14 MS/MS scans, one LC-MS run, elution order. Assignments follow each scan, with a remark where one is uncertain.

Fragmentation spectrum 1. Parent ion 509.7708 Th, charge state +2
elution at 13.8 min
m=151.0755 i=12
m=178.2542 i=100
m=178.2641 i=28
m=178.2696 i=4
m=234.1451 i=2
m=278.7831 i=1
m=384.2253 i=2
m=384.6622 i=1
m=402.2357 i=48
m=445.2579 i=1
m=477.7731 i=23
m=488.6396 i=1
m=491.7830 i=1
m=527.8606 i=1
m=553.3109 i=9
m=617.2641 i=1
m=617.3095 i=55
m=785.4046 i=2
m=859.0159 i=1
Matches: no peptide assigned

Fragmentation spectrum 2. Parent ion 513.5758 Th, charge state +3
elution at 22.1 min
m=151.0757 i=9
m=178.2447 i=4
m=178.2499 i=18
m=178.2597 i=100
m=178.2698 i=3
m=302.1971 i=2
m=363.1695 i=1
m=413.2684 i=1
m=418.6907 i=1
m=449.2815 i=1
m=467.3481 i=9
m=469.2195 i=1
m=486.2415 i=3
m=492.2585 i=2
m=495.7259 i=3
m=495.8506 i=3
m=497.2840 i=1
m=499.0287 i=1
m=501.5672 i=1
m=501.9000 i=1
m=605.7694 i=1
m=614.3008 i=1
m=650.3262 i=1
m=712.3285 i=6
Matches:
* NRGASQAGM[+15.9949]TGYGRP	0.90
Mods: oxidation on M9 | Backbone bonds with an ion: 7 of 14 | Residues the ladder does not order: N1-S5, A7-M9, G13-R14
Peak identities: 363.1695 = b8-NH3++, 418.6907 = y8-H2O++, 469.2195 = b5-NH3, 486.2415 = b5, 492.2585 = y4, 495.7259 = b10++, 605.7694 = b12++, 614.3008 = b6, 650.3262 = y6, 712.3285 = b14++

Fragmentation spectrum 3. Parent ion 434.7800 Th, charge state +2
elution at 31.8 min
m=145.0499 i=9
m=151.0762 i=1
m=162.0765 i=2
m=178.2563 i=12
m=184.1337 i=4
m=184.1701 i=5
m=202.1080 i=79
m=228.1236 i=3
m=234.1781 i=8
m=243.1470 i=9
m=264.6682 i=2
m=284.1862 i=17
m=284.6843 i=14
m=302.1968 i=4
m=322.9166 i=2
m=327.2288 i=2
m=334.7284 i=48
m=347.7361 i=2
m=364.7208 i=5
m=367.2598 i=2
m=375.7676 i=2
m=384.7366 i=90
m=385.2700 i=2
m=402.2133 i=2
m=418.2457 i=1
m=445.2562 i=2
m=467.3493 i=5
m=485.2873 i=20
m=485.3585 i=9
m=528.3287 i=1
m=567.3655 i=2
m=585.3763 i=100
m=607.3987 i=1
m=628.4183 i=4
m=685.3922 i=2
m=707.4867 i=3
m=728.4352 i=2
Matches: none found

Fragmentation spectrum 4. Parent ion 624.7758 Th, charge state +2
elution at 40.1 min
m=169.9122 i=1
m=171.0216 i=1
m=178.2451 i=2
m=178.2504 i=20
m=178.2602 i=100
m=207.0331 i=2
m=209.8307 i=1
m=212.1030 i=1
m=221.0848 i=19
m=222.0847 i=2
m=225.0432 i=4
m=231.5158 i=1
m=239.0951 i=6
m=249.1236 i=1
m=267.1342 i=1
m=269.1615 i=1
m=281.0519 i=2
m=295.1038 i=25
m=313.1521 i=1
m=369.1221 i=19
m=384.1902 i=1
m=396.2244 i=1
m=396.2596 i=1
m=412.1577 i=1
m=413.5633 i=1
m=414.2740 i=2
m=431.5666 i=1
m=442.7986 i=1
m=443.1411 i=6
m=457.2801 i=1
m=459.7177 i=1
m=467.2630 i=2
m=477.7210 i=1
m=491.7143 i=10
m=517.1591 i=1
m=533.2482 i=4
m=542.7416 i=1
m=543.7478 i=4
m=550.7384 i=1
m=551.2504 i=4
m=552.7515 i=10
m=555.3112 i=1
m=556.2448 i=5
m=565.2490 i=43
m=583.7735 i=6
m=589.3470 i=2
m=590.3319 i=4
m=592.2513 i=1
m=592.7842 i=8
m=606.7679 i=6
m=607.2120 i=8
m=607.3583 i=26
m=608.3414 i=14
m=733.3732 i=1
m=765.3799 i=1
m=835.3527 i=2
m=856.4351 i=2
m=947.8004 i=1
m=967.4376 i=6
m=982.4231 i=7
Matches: not identified

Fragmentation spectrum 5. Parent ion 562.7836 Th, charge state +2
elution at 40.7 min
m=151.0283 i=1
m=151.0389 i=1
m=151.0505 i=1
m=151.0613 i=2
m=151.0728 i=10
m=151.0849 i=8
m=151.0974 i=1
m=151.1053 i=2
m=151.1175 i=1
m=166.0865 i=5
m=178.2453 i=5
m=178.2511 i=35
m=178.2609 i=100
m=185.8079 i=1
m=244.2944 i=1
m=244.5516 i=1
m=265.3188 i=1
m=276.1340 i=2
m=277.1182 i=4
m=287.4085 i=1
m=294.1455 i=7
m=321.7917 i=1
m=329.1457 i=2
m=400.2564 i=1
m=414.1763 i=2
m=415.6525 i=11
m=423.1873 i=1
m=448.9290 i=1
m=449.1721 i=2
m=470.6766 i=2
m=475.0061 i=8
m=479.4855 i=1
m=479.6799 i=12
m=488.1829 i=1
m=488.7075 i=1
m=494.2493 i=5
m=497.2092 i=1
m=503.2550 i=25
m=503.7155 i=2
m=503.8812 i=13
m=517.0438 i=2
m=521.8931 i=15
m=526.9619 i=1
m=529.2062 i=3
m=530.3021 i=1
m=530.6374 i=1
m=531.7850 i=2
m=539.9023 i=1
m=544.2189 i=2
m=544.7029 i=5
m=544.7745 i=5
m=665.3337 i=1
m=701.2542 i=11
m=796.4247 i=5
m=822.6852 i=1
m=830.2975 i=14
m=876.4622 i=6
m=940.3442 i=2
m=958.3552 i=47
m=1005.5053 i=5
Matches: no confident match
A peptide near this m/z would explain some peaks: HEFDGDEQF, 2+, precursor 562.22. Ions: 166.0865 = y1, 294.1455 = y2, 414.1763 = b3, 423.1873 = y3, 529.2062 = b4, 701.2542 = b6, 830.2975 = b7, 958.3552 = b8

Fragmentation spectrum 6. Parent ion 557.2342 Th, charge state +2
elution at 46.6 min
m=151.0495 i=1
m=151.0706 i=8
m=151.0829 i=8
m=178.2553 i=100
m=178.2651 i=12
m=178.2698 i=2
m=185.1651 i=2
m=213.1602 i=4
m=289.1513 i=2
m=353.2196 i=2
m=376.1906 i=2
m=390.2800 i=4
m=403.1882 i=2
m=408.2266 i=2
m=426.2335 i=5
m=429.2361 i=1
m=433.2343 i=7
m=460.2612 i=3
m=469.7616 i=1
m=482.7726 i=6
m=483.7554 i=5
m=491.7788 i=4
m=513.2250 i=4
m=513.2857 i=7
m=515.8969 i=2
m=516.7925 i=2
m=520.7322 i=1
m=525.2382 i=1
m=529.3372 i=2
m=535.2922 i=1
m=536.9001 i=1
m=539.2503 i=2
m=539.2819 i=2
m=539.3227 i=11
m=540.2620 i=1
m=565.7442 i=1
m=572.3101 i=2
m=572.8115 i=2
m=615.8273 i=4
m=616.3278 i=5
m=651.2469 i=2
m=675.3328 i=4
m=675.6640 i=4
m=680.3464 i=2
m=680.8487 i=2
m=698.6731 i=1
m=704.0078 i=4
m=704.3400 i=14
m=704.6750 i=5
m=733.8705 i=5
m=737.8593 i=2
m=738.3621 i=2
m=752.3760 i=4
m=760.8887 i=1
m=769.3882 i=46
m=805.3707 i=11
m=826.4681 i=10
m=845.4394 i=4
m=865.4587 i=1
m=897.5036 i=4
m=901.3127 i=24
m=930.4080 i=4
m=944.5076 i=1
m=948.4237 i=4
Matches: unidentified
A peptide near this m/z would explain some peaks: GLVDEKALAQA, 2+, precursor 557.81. Ions: 289.1513 = y3, 826.4681 = b8, 845.4394 = y8, 897.5036 = b9, 944.5076 = y9

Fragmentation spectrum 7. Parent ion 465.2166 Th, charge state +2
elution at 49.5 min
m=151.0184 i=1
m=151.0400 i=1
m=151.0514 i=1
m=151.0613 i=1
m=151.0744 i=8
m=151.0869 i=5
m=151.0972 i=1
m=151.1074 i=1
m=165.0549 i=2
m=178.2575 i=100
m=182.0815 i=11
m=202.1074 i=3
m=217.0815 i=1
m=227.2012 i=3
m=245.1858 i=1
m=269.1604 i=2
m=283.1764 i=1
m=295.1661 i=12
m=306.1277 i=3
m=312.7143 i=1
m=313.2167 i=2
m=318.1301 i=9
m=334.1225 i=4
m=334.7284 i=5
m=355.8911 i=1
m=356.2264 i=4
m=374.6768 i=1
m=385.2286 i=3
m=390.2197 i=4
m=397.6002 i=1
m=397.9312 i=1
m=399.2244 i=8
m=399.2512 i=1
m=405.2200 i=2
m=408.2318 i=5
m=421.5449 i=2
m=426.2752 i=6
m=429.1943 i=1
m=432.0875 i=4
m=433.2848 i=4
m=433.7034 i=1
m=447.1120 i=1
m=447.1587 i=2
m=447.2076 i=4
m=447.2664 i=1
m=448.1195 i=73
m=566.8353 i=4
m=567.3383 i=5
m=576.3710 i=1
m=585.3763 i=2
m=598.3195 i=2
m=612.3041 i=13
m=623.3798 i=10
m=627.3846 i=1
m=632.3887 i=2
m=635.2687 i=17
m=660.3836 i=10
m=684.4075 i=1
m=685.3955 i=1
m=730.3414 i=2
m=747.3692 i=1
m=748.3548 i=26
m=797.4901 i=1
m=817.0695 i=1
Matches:
* SETPGYIY	0.95
Mods: none | Backbone bonds with an ion: 4 of 7 | Residues the ladder does not order: S1-E2, P4-Y6
Peak identities: 182.0815 = y1, 217.0815 = b2, 295.1661 = y2, 318.1301 = b3, 612.3041 = y5, 635.2687 = b6, 730.3414 = b7-H2O, 748.3548 = b7

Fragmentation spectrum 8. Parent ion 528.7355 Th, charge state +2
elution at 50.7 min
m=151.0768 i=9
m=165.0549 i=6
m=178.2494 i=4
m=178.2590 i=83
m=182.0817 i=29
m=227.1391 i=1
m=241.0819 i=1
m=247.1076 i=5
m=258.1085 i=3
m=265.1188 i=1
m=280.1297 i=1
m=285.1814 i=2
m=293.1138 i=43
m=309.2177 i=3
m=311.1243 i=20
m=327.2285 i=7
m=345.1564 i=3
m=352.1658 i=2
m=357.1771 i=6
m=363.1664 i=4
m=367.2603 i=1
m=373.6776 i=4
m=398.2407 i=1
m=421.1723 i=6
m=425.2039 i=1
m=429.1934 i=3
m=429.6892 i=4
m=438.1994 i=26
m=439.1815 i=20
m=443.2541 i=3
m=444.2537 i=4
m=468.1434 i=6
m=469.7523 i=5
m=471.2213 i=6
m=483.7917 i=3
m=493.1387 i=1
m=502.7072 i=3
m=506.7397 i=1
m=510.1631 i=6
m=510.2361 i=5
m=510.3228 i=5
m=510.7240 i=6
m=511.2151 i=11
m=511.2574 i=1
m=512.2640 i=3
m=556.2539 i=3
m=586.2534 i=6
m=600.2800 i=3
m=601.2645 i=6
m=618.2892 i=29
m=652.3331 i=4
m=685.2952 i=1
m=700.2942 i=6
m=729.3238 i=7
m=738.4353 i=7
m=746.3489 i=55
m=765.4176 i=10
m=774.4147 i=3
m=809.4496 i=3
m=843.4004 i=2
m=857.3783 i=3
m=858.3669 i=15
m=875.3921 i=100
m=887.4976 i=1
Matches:
* QEVNFQEY	0.99
Mods: none | Backbone bonds with an ion: 6 of 7 | Residues the ladder does not order: Q1-E2
Peak identities: 182.0817 = y1, 241.0819 = b2-NH3, 258.1085 = b2, 293.1138 = y2-H2O, 311.1243 = y2, 357.1771 = b3, 421.1723 = y3-H2O, 439.1815 = y3, 471.2213 = b4, 586.2534 = y4, 600.2800 = b5-H2O, 601.2645 = b5-NH3, 618.2892 = b5, 700.2942 = y5, 729.3238 = b6-NH3, 746.3489 = b6, 857.3783 = b7-H2O, 858.3669 = b7-NH3, 875.3921 = b7

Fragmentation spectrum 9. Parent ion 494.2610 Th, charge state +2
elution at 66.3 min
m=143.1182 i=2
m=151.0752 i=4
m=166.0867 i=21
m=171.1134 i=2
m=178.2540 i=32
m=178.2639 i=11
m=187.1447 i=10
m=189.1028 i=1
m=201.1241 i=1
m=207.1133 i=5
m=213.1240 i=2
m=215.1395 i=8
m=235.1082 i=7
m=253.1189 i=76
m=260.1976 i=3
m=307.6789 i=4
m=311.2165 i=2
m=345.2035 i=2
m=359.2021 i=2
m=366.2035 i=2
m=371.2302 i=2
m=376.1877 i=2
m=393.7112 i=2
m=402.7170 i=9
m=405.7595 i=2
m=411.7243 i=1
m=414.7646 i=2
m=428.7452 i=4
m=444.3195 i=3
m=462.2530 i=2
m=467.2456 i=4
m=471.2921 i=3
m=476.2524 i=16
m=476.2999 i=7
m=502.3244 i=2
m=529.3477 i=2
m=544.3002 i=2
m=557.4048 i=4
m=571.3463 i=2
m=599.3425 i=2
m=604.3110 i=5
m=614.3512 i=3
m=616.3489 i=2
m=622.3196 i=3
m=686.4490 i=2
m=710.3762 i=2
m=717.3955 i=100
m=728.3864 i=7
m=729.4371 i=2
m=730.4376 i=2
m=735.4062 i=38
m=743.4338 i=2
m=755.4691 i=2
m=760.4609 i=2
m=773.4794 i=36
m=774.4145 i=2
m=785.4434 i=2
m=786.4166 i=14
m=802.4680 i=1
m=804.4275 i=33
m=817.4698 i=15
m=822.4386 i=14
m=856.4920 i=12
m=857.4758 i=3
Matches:
* EELHIISF	0.99
Mods: none | Backbone bonds with an ion: 5 of 7 | Residues the ladder does not order: H4-I5
Peak identities: 166.0867 = y1, 201.1241 = int IS, 235.1082 = y2-H2O, 253.1189 = y2, 359.2021 = b6-H2O++, 366.2035 = y3, 402.7170 = b7-H2O++, 411.7243 = b7++, 604.3110 = b5-H2O, 616.3489 = y5, 622.3196 = b5, 717.3955 = b6-H2O, 729.4371 = y6, 735.4062 = b6, 804.4275 = b7-H2O, 822.4386 = b7
Another precursor seems to contribute: TLSEIKALL, 2+, precursor 494.31. Ions: 215.1395 = b2, 444.3195 = y4, 544.3002 = b5, 557.4048 = y5, 686.4490 = y6, 743.4338 = b7, 773.4794 = y7

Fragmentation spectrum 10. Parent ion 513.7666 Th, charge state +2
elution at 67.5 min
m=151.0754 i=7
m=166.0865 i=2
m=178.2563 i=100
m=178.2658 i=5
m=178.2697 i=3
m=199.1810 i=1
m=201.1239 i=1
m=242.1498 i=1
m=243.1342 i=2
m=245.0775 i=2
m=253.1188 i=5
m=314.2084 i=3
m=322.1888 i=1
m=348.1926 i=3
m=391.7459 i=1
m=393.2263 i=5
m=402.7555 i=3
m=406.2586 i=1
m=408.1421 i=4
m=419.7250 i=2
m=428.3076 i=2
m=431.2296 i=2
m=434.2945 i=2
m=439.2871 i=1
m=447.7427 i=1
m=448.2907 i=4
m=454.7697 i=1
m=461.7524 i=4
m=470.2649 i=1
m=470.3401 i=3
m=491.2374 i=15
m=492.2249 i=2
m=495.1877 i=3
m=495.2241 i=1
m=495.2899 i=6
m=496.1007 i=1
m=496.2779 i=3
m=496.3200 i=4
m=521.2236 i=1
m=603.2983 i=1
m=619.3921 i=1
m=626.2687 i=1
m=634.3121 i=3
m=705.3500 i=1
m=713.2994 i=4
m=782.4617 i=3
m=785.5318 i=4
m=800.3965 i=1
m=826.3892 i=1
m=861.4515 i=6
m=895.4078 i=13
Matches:
* DEYLLARF	0.90
Mods: none | Backbone bonds with an ion: 6 of 7 | Residues the ladder does not order: D1-E2
Peak identities: 166.0865 = y1, 245.0775 = b2, 322.1888 = y2, 393.2263 = y3, 408.1421 = b3, 431.2296 = b7++, 447.7427 = y7-NH3++, 521.2236 = b4, 619.3921 = y5, 634.3121 = b5, 705.3500 = b6, 782.4617 = y6, 861.4515 = b7

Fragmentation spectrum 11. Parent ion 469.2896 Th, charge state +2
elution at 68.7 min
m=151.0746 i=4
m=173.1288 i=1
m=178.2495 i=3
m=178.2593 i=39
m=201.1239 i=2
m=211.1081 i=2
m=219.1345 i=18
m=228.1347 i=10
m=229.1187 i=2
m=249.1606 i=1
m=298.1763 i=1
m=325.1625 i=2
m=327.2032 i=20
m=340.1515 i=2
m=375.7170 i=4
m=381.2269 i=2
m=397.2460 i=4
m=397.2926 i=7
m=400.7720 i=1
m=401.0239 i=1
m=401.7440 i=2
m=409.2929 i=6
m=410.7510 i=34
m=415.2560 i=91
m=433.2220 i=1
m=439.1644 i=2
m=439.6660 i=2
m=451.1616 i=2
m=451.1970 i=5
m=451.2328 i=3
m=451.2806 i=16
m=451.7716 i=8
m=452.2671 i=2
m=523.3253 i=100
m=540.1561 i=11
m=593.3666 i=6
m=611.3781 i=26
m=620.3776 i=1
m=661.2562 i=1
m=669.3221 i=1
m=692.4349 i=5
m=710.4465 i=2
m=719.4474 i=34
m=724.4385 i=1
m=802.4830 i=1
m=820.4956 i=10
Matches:
* VQVPVPVTV	0.99
Mods: none | Backbone bonds with an ion: 6 of 8 | Residues the ladder does not order: V1-Q2, P4-V5
Peak identities: 201.1239 = y2-H2O, 211.1081 = b2-NH3, 219.1345 = y2, 228.1347 = b2, 298.1763 = int PVT, 327.2032 = b3, 397.2460 = y4-H2O, 415.2560 = y4, 523.3253 = b5, 593.3666 = y6-H2O, 611.3781 = y6, 620.3776 = b6, 692.4349 = y7-H2O, 710.4465 = y7, 719.4474 = b7, 802.4830 = b8-H2O, 820.4956 = b8

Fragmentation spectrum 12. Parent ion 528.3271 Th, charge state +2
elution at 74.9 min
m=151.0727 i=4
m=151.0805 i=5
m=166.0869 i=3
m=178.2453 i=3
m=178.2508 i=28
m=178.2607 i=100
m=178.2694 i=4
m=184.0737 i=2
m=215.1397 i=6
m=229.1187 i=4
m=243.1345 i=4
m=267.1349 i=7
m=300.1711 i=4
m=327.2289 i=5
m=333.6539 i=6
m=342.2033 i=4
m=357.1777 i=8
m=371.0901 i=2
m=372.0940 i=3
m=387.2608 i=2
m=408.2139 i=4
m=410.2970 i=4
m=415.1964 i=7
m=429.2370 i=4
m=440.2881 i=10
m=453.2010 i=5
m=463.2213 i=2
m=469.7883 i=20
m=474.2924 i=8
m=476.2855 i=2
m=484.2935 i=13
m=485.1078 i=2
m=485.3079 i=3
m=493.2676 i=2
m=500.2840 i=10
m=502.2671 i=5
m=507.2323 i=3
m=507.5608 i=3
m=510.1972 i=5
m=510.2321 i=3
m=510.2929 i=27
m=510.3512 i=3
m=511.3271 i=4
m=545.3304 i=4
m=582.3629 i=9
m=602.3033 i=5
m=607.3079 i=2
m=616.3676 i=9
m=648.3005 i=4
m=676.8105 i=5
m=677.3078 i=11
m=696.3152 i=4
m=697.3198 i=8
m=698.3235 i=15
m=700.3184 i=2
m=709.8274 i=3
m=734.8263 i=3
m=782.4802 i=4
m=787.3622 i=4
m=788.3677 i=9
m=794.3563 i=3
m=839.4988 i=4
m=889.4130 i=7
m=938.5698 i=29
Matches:
* LVGAVAASLGVV	0.99
Mods: none | Backbone bonds with an ion: 7 of 11 | Residues the ladder does not order: L1-V5
Peak identities: 387.2608 = y4, 440.2881 = b5, 474.2924 = y5, 511.3271 = b6, 545.3304 = y6, 582.3629 = b7, 616.3676 = y7, 782.4802 = b9, 839.4988 = b10, 938.5698 = b11
Another precursor seems to contribute: IENPFGETF, 2+, precursor 527.25. Ions: 166.0869 = y1, 243.1345 = b2, 267.1349 = y2, 357.1777 = b3, 453.2010 = y4, 697.3198 = y6, 787.3622 = b7

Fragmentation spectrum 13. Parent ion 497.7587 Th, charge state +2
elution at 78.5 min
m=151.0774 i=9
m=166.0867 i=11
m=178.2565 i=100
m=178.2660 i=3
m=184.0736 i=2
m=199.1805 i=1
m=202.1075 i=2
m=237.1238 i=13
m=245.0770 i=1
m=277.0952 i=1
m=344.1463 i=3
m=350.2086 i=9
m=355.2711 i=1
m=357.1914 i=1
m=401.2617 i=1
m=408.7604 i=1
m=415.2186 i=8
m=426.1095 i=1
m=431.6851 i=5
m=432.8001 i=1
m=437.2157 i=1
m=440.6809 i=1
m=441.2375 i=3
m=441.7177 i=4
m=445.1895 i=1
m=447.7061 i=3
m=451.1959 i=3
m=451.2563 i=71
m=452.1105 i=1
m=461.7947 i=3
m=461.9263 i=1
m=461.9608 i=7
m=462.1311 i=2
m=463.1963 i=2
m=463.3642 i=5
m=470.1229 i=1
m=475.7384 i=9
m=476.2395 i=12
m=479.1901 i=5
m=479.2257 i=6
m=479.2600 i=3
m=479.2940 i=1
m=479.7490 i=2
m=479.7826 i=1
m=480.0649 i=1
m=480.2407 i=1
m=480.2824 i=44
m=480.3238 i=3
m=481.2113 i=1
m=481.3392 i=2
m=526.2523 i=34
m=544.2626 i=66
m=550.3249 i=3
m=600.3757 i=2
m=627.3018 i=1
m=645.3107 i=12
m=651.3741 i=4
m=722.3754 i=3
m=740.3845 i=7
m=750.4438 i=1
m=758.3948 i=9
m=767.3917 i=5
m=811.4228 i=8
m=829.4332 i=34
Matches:
* DEVTVTIAF	0.99
Mods: none | Backbone bonds with an ion: 7 of 8 | Residues the ladder does not order: D1-E2
Peak identities: 166.0867 = y1, 237.1238 = y2, 245.0770 = b2, 344.1463 = b3, 350.2086 = y3, 445.1895 = b4, 451.2563 = y4, 526.2523 = b5-H2O, 544.2626 = b5, 550.3249 = y5, 627.3018 = b6-H2O, 645.3107 = b6, 651.3741 = y6, 740.3845 = b7-H2O, 750.4438 = y7, 758.3948 = b7, 811.4228 = b8-H2O, 829.4332 = b8

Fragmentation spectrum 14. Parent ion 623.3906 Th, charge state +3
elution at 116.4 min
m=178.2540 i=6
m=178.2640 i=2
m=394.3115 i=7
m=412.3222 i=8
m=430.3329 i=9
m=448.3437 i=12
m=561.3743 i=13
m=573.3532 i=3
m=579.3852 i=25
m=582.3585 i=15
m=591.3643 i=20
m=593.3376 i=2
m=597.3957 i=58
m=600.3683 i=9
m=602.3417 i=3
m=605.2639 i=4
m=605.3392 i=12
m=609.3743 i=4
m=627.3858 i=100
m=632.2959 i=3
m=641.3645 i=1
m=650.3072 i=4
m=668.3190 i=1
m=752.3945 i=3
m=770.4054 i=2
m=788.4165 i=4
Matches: no confident match

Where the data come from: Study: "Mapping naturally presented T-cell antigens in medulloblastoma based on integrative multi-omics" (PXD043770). Sampled organism(s): Homo sapiens. Conditions of this sample: material: brain tumor tissue; clinical group: medulloblastoma; extract: HLA class I immunoprecipitation (W6/32). Peptides analyzed as is, no protease digest. Spectra were acquired by CID fragmentation; the instrument was Orbitrap Fusion Lumos.